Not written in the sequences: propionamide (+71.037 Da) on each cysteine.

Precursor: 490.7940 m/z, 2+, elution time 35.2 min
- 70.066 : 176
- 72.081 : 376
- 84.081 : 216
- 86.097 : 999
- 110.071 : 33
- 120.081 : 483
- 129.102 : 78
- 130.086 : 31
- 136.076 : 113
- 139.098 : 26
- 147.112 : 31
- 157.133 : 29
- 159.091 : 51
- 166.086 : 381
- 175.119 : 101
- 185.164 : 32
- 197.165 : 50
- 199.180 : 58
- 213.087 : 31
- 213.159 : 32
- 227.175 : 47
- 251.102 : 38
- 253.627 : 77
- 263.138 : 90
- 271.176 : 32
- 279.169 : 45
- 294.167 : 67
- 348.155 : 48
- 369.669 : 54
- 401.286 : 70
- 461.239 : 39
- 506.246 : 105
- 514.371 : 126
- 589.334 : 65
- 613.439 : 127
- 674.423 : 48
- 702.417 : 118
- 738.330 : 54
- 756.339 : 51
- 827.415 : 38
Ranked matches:
* KLEFALLF - 40%
Neutral mass: 979.573 Da
Identified fragments:
- 70.066 : 176 (?)
- 72.081 : 376 (?)
- 84.081 : 216 (K-NH3 immonium)
- 86.097 : 999 (L/I immonium)
- 110.071 : 33 (?)
- 120.081 : 483 (F immonium)
- 129.102 : 78 (?)
- 130.086 : 31 (?)
- 136.076 : 113 (?)
- 139.098 : 26 (?)
- 147.112 : 31 (?)
- 157.133 : 29 (?)
- 159.091 : 51 (?)
- 166.086 : 381 (y(1))
- 175.119 : 101 (?)
- 185.164 : 32 (?)
- 197.165 : 50 (?)
- 199.180 : 58 (LL-CO internal)
- 213.087 : 31 (?)
- 213.159 : 32 (?)
- 227.175 : 47 (LL internal)
- 251.102 : 38 (?)
- 253.627 : 77 (?)
- 263.138 : 90 (?)
- 271.176 : 32 (?)
- 279.169 : 45 (y(2))
- 294.167 : 67 (?)
- 348.155 : 48 (EFA internal)
- 369.669 : 54 (?)
- 401.286 : 70 (?)
- 461.239 : 39 (LEFA internal)
- 506.246 : 105 (?)
- 514.371 : 126 (?)
- 589.334 : 65 (b(5))
- 613.439 : 127 (?)
- 674.423 : 48 (a(6))
- 702.417 : 118 (b(6))
- 738.330 : 54 (?)
- 756.339 : 51 (?)
- 827.415 : 38 (?)

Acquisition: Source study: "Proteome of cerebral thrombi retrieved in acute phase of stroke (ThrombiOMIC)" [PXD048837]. This one is from Homo sapiens. Proteomic profiling of cerebral thrombi retrieved by mechanical thrombectomy from acute ischemic stroke patients with large vessel occlusion, aimed at finding biomarkers of clinical outcome and understanding stroke physiopathology. Thrombus lysates were separated into gel portions (130-40 kDa and 40-15 kDa) and analysed by label-free LC-MS/MS; these runs are the 130-40 kDa portion of six thrombi. Experimental condition: material: cerebral thrombus; clinical group: acute ischemic stroke with large vessel occlusion; treatment: mechanical thrombectomy; extract: gel portion 130-40 kDa, in-gel tryptic digest. Proteins were cut into peptides with trypsin. For these measurements the instrument was Q Exactive and fragmentation was done by HCD.